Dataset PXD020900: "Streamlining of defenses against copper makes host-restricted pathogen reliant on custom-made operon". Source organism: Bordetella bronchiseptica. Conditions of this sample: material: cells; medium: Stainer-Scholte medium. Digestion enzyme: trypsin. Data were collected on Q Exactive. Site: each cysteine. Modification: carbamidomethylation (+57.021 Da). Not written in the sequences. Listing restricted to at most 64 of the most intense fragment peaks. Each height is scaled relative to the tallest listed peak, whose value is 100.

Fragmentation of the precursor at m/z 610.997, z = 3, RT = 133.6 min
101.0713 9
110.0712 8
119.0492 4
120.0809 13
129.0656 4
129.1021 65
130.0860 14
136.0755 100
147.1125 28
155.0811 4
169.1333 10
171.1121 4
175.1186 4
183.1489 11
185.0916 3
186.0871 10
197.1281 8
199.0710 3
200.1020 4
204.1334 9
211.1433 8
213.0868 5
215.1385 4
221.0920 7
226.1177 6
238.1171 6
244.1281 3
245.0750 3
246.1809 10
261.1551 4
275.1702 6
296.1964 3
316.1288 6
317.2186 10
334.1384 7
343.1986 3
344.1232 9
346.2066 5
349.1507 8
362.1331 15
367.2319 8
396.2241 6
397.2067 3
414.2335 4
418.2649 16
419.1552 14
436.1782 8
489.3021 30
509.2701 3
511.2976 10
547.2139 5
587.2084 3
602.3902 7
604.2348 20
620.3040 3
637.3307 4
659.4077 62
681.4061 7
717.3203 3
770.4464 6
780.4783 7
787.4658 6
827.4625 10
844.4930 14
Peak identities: 147.1125 = y1; 204.1334 = y2; 275.1702 = y3; 346.2066 = y4; 509.2701 = y5; 637.3307 = y6; 129.1021 = y1-H2O; 130.0860 = y1-NH3; 620.3040 = y6-NH3; 200.1020 = AAG internal; 397.2067 = PLAD internal; 101.0713 = Imm-Q; 136.0755 = Imm-Y
Plausible peptides:
* IKPLPLADM[Oxidation]AQQYAAGK 0.90
Matched intensity: 36%; Bonds covered: 6 of 16; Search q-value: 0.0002; Protein match: Fructose-1,6-bisphosphate aldolase (fba, A0ABR4R8W4); Residues: 332-348; Species: Bordetella bronchiseptica; Measured neutral mass: 1829.969 Da; Stretches of unproven order: I1-Q11